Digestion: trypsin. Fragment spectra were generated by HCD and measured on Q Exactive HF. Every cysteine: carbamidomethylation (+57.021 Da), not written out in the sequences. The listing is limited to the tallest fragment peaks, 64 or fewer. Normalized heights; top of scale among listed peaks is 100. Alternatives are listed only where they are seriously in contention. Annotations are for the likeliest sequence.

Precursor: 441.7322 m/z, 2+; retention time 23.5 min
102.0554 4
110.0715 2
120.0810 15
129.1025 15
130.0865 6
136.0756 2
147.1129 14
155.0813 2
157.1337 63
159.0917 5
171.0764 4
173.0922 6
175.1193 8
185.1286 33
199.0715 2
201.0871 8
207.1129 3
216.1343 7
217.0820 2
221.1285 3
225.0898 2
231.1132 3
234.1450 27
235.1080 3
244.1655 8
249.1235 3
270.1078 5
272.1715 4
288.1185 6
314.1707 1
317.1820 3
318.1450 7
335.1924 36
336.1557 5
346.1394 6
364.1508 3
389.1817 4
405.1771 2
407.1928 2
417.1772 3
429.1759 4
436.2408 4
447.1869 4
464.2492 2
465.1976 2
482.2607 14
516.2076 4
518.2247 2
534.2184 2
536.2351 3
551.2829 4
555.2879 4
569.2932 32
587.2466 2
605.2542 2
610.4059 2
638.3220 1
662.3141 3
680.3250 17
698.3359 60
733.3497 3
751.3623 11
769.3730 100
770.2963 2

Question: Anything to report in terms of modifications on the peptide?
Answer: No modification to report.

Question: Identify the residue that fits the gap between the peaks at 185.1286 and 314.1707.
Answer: Subtraction gives 129.0421, which matches the residue mass of glutamate (E) (129.0426).

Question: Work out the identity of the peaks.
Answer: 147.11: y1 +K | 234.15: y2 +S | 335.19: y3 +T | 482.26: y4 +F | 569.29: y5 +S | 698.34: y6 +E | 769.37: y7 +A | 185.13: b2 +IA | 314.17: b3 +E | 129.10: y1-18 | 130.09: y1-17 | 216.13: y2-18 | 317.18: y3-18 | 464.25: y4-18 | 551.28: y5-18 | 680.33: y6-18 | 751.36: y7-18 | 157.13: a2 | 173.09: internal-AE-28 | 199.07: internal-ES-18 | 201.09: internal-AE | 207.11: internal-SF-28 | 217.08: internal-ES | 221.13: internal-FT-28 | 231.11: internal-FT-18 | 235.11: internal-SF | 249.12: internal-FT | 270.11: internal-AES-18 | 288.12: internal-AES | 318.15: internal-SFT-18 | 336.16: internal-SFT | 346.14: internal-ESF-18 | 364.15: internal-ESF | 465.20: internal-ESFT | 102.06: imm E | 120.08: imm F

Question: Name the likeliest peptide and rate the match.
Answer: IAESFTSK
Probability: 99%

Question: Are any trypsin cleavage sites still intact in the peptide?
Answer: No site was missed.

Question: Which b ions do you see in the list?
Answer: b2 and b3.

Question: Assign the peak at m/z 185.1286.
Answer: Identity of m/z 185.1286: b2 - the first 2 residues (IA), charge 1+.

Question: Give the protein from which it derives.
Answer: Long-chain-fatty-acid--[acyl-carrier-protein] ligase AEE15, chloroplastic (AAE15, Q8W471, Arabidopsis thaliana), residues 213 to 220 (not unique: other genes encoding it, 4).